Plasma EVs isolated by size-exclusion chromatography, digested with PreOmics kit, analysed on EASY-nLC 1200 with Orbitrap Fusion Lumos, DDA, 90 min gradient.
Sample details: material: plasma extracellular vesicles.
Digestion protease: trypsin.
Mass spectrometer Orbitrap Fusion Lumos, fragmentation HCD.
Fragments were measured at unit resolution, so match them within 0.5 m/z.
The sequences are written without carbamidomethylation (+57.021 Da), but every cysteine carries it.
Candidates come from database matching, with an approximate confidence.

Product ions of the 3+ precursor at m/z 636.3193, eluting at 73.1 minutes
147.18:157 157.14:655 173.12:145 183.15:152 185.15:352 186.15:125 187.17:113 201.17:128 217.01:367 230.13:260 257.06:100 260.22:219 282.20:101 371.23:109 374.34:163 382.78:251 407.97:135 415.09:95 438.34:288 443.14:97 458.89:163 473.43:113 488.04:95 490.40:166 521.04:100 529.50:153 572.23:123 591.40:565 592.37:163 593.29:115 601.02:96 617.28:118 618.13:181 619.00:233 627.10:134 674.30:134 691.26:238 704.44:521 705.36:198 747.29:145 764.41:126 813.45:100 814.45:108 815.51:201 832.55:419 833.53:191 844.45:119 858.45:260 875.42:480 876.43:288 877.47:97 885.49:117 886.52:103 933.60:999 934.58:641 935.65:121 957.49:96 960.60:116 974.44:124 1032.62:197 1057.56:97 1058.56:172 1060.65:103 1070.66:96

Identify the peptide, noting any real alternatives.
AIGEM(ox)DNQVTQLTTELK
ID confidence: 0.99

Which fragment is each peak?
147.18  y1
260.22  y2
490.40  y4
591.40  y5
704.44  y6
832.55  y7
933.60  y8
1032.62  y9
185.15  b2
371.23  b4
747.29  b7
875.42  b8
438.34  b8^2+
974.44  b9
488.04  b9^2+
1057.56  b10-18
157.14  a2
815.51  y7-17 or b15-18^2+
592.37  y5 isotope
705.36  y6 isotope
876.43  b8 isotope
934.58  y8 isotope

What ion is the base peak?
That's y8 at m/z 933.60, in other words the last 8 residues (TQLTTELK), charge 1+.

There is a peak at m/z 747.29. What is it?
m/z 747.29 is identified as b7, representing the first 7 residues (AIGEMDN), charge 1+.